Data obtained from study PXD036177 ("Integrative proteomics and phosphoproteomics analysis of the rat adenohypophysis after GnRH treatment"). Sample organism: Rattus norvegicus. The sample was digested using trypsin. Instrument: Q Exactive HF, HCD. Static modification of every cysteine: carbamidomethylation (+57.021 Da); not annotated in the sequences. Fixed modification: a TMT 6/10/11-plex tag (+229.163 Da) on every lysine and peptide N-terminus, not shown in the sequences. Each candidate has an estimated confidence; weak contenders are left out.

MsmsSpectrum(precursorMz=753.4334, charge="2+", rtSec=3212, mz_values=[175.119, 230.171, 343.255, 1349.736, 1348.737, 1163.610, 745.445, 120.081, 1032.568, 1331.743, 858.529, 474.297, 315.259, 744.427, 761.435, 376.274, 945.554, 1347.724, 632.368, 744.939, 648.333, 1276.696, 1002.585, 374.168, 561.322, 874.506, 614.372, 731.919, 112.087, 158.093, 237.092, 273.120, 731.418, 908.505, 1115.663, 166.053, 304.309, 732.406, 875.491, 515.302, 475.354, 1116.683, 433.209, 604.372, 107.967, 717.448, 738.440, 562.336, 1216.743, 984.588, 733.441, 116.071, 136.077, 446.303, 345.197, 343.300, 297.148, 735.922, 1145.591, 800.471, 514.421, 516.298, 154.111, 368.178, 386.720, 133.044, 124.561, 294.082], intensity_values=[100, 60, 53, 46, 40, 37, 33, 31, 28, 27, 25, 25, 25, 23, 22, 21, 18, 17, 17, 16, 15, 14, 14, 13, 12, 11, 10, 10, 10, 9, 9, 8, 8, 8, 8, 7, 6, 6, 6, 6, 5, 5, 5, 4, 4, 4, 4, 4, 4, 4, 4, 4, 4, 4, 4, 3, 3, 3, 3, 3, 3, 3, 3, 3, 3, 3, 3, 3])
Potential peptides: {"LMSALLSGLTDR": "near certain, 99%"}
Modifications: only the fixed ones; Formula: C62[13C]4H117N16[15N]O20S; Calculated mass: 1504.8486 Da; Error: +2.4 ppm; Share of listed intensity explained: 62%; Cleavages seen: 10 of 11; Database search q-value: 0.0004; Source protein: Ecm29 proteasome adaptor and scaffold (Ecpas, A0A8I6A123); Residues: 1440-1451; Precursor neutral mass: 1504.852 Da; Order taken from the database: T10-D11
Peak annotations:
112.087 R-NH3 immonium
158.093 y1-NH3
175.119 y1
230.171 intact tag
273.120 y2-NH3
315.259 a1
343.255 b1
374.168 y3-NH3
446.303 a2
474.297 b2
561.322 b3
604.372 a4
632.368 b4
648.333 y6
717.448 a5
744.427 parent-H2O++
745.445 b5
858.529 b6
874.506 y8
945.554 b7
984.588 b8-H2O
1002.585 b8
1032.568 y10
1115.663 b9
1145.591 y11-H2O
1163.610 y11
1331.743 b11